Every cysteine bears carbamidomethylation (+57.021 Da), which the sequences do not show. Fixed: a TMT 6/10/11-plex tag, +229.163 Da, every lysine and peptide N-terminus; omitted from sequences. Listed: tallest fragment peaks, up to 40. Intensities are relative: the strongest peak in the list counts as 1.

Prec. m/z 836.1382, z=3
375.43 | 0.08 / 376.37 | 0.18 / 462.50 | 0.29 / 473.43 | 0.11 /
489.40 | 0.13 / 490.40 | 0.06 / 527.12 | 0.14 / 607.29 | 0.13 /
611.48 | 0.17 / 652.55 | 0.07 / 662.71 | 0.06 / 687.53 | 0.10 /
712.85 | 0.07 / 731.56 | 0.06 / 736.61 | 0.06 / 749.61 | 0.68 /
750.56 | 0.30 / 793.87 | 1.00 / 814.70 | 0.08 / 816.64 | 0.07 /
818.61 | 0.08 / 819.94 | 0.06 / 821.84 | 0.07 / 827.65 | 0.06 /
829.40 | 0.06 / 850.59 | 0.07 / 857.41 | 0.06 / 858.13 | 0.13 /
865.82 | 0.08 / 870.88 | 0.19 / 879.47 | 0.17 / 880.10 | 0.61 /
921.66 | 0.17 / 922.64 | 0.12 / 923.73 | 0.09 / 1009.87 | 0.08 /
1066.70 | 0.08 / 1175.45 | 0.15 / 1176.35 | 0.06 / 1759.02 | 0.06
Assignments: 375.43 y4^2, 376.37 y1, 462.50 b6^2, 489.40 y2, 527.12 b7^2, 652.55 y3, 662.71 b10^2, 731.56 y4-H2O, 749.61 y4, 750.56 y4 iso1, 793.87 b12^2, 819.94 b13-H2O^2, 850.59 y5, 870.88 b14-H2O^2 or b14-NH3^2, 879.47 b14^2, 921.66 y6, 922.64 y6 iso1, 1009.87 b16^2
Match: VIRPLDQ(deam)PSSFDATPYIK
Confidence: 0.95
Competing matches: n/a
Modifications: deamidation on Q7 | Formula: C110[13C]8H186N24[15N]2O33 | Monoisotopic mass: 2505.3885 Da | Error: +1.7 ppm | Intensity explained: 61% | Bond coverage: 9 of 17 | Source protein: Cullin-associated NEDD8-dissociated protein 1 (CAND1, Q86VP6) | Organism: Homo sapiens | Order taken from the database: V1-D6, P8-S10, F11-D12

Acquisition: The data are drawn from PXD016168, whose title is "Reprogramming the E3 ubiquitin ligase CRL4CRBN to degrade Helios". This sample is of Homo sapiens origin. Experimental condition: run type: fraction series; strain: Jurkat; material: cells; health: T-cell acute lymphoblastic leukemia cell line; time: 4 hours; tmt channels: vehicle (DMSO) x3, ALV1 1 µM, ALV2 1 µM; fraction: 18. Proteolytic enzyme: trypsin. Instrument: Orbitrap Fusion Lumos; fragmentation: CID. The fragment scans are low resolution (about ±0.5 m/z).